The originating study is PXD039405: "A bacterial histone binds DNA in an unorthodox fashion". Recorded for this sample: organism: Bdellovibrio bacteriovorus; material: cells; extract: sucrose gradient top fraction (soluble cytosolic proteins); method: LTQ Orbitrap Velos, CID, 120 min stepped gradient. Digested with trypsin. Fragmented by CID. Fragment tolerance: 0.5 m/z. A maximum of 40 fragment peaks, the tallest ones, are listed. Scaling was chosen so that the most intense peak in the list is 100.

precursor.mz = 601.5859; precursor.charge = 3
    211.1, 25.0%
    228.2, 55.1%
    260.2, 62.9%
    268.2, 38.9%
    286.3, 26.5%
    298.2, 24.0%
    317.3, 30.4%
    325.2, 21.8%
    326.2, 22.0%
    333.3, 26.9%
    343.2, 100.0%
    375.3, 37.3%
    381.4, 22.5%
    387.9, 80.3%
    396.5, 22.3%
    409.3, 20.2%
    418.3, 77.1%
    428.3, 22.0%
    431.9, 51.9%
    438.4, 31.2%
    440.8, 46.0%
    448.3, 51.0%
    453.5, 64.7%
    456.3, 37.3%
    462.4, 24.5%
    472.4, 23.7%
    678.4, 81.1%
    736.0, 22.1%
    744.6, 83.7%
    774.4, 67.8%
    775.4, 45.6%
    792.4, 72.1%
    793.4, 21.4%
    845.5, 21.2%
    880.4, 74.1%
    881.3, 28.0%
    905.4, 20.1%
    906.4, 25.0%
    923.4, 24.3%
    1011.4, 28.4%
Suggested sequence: C(+57.02)HPPESTAMNTEDSAR 90%
Molecular formula: C70H111N23O29S2
Calculated mass: 1801.7359 Da
Error: -0.0 ppm
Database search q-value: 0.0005
Species: Bdellovibrio bacteriovorus
Order taken from the database: C1-H2, P3-A8, T11-E12, S14-R16
Fragment matches:
y6 678.4
b8 880.4
y7 792.4
y2-H2O 228.2
b8-H2O^2 431.9
y4 448.3
b8^2 440.8
b9 1011.4
b8 13C 881.3
y3 333.3
y8-NH3 906.4
y8^2 462.4
y8 923.4
b2 298.2
b13^2 736.0
y7 13C 793.4
y8-H2O 905.4